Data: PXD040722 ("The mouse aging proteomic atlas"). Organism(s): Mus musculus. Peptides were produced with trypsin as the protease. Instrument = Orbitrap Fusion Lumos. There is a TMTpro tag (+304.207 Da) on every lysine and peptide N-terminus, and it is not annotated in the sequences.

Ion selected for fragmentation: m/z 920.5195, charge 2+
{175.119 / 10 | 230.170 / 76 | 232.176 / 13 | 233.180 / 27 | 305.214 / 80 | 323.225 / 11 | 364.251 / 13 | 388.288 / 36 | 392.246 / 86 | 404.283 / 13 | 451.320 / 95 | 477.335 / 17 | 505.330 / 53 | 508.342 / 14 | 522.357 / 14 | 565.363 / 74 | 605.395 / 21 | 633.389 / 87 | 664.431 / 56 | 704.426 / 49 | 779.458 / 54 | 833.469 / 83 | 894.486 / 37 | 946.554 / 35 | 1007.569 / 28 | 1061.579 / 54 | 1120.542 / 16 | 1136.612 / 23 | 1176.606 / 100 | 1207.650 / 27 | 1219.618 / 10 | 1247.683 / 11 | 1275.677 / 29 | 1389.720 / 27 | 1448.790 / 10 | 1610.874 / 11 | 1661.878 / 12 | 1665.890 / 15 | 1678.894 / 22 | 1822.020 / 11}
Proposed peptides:
#1 SLQAELDDVNK: confident, 99%
Mods: only the fixed ones
Bonds covered: 10 of 10
Protein match: Occludin (Ocln, Q61146)
Neutral mass: 1839.024 Da
Residues whose order the peaks leave open: none
Identified fragments: y1 at 451.320, y2 at 565.363, y3 at 664.431, y4 at 779.458, y5 at 894.486, y6 at 1007.569, y7 at 1136.612, y8 at 1207.650, y10 at 1448.790, b1 at 392.246, b2 at 505.330, b3 at 633.389, b4 at 704.426, b5 at 833.469, b6 at 946.554, b7 at 1061.579, b8 at 1176.606, b9 at 1275.677, b10 at 1389.720, a1 at 364.251, a2 at 477.335, a3 at 605.395, a9 at 1247.683, intact tag at 305.214